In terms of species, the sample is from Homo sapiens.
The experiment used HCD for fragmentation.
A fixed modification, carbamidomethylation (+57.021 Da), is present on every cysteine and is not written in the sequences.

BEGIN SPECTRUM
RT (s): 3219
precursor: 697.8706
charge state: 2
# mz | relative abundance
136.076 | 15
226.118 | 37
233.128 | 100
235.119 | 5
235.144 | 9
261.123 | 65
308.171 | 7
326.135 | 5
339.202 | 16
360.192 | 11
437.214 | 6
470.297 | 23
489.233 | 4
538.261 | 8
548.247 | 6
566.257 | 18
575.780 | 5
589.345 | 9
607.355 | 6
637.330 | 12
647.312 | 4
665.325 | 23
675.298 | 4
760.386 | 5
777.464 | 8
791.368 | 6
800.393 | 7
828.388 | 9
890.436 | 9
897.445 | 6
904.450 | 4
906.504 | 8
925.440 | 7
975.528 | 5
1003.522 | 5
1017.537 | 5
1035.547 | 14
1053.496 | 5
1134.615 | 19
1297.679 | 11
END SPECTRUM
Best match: PYVEEGLHPQII
Match probability: 0.99
Mods: none
Chemical formula: C65H99N15O19
Monoisotopic mass: 1393.7242 Da
Precursor mass error: +1.8 ppm
Intensity explained: 72%
Taxon: Homo sapiens
Observed mass: 1393.727 Da
Stretches of unproven order: P9-Q10
Explained peaks: 470.297 -> y4, 607.355 -> y5, 777.464 -> y7, 906.504 -> y8, 1035.547 -> y9, 1134.615 -> y10, 1297.679 -> y11, 261.123 -> b2, 360.192 -> b3, 489.233 -> b4, 675.298 -> b6, 925.440 -> b8, 575.780 -> b10²⁺, 1017.537 -> y9-H2O, 233.128 -> a2, 897.445 -> a8, 226.118 -> int(PQ), 235.119 -> int(HP), 308.171 -> int(GLH), 339.202 -> int(PQI), 437.214 -> int(EGLH), 136.076 -> Y immonium